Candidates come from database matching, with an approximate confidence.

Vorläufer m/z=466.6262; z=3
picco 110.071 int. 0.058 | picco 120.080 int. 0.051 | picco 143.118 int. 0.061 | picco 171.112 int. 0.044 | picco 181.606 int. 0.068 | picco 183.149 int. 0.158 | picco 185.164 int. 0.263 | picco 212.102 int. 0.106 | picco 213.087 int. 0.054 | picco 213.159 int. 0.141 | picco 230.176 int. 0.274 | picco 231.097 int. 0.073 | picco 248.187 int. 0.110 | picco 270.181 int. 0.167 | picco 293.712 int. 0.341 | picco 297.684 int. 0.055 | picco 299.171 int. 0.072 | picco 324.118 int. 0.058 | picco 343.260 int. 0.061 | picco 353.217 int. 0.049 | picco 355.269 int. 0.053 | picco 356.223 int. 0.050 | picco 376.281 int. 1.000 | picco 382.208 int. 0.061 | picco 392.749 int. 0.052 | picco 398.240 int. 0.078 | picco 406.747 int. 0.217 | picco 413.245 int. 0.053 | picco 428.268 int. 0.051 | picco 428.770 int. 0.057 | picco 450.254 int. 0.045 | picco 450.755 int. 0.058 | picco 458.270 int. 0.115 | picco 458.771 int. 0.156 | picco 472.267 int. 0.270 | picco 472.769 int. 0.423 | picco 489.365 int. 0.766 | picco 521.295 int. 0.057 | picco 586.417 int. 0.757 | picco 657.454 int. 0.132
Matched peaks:
376.281  y(1)
489.365  y(2)
586.417  y(3)
293.712  y(3)^2
657.454  y(4)
213.159  b(2)
270.181  b(3)
185.164  a(2)
143.118  internal-GL-CO
171.112  internal-GL
Possible identities:
1. IVGLQTEAPLK[TMT6plex] (99%)
Modified residues: a TMT 6/10/11-plex tag on K11; Chemical formula: C61[13C]4H113N14[15N]O18; Monoisotopic mass: 1396.8493 Da; Precursor mass error: +5.4 ppm; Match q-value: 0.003; Source protein: Formate acetyltransferase 1 (pflB, P09373); Organism: Escherichia coli; Order not shown by the fragments: I1-V2, L4-E7

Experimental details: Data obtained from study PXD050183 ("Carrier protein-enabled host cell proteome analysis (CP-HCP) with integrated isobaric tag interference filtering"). Biological source: Escherichia coli. Sample conditions: strain: DH5-alpha; material: cell lysate digest; medium: LB broth. The enzyme used for digestion was trypsin. MS2 spectra: HCD, acquired on Orbitrap Fusion.